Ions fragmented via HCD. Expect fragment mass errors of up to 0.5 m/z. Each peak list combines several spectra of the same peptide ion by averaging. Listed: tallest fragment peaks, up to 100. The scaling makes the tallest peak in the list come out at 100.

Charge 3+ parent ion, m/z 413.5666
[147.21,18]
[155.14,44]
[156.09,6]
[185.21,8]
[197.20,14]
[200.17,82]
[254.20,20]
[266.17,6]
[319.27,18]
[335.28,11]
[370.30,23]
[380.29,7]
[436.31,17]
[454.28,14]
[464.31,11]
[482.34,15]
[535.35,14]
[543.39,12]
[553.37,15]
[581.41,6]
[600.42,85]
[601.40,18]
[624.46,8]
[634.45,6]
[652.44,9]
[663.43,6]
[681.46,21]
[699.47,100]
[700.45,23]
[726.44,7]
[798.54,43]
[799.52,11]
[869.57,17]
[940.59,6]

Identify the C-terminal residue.
It is lysine (K).

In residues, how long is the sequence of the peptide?
A total of 14 residues.

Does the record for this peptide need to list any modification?
No, nothing to report.

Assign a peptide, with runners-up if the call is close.
- AVGAAAVVGSHTAK (99%)

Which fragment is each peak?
[(147.21, "y1"), (200.17, "a3 or y2-H2O"), (319.27, "y3"), (370.30, "b5"), (543.39, "y5"), (600.42, "y6"), (601.40, "y6 iso1"), (681.46, "y7-H2O"), (699.47, "y7"), (700.45, "y7 iso1"), (798.54, "y8"), (799.52, "y8 iso1"), (869.57, "y9"), (940.59, "y10")]

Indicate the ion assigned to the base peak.
m/z 699.47 = y7; the last 7 residues (VGSHTAK), charge 1+.